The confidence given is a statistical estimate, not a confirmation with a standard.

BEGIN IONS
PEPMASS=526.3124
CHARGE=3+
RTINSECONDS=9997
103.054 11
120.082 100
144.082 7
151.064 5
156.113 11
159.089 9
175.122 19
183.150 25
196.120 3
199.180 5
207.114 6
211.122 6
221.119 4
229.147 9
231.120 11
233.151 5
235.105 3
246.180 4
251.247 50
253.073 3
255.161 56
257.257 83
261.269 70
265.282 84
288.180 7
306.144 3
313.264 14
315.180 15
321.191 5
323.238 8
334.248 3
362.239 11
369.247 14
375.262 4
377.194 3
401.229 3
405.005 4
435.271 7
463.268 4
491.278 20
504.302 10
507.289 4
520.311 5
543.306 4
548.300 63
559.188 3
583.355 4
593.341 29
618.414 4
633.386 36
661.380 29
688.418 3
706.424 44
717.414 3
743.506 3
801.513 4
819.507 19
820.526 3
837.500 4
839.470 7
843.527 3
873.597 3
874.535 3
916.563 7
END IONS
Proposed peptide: [TMTpro]-GEGLPILASFLR
Match confidence: probable, 90%
Elemental formula: C67[13C]7H122N16[15N]2O19 | Mass error: -9.8 ppm | Explained intensity: 37% | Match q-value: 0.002 | Precursor neutral mass: 1575.915 Da | Order not fixed by the main ion series: A8-S9, F10-R12
Peak annotations:
435.271	y3
593.341	y5
706.424	y6
819.507	y7
916.563	y8
362.239	b1
491.278	b2
548.300	b3
661.380	b4
688.418	y6-H2O
633.386	a4
520.311	p-H2O(3+)
306.144	internal ASF
120.082	immonium F

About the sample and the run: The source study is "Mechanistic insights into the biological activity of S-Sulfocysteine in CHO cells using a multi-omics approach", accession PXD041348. Species of origin: Cricetulus griseus. Sample conditions: run type: fraction series; strain: CHO-K1 GS; material: cells; extract: tryptic peptides, high pH reversed-phase fraction; fraction: fraction 4. Protease: trypsin. The mass spectrometer used for acquisition was timsTOF Pro.